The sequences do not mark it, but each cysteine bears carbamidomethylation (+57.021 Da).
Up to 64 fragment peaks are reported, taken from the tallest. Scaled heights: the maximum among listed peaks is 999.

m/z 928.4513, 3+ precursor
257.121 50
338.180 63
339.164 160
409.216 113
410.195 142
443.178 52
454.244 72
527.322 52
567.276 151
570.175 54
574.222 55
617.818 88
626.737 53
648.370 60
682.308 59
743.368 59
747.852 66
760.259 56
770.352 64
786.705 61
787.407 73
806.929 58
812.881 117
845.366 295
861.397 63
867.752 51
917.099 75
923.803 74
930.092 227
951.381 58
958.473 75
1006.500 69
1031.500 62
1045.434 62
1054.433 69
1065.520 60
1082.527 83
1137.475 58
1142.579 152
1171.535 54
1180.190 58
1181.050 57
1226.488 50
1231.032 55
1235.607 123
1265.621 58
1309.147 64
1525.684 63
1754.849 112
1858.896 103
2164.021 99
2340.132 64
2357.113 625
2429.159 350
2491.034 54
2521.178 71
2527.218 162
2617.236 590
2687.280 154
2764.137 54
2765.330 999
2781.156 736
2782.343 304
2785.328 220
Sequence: QQVAPMDDETGKELVLALYDYQEK (90%)
Formula: C122H191N29O43S; Share of listed intensity explained: 28%; Cleavages seen: 8 of 23; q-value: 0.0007
Assignments:
257.121,b2
338.180,b3-H2O
339.164,b3-NH3
409.216,b4-H2O
410.195,b4-NH3
567.276,y4
682.308,y5
770.352,b7
812.881,b15-NH3^2
845.366,y6
1142.579,y9
1525.684,b14-NH3
1754.849,b16
2340.132,y20-NH3
2357.113,y20
2527.218,y22

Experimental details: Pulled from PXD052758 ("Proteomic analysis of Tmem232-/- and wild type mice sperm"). The sample originates from Mus musculus. The protease here was trypsin. MS/MS acquired on timsTOF Pro. The peak lists were processed by MaxQuant, which moves fragments of known charge to their 1+ m/z.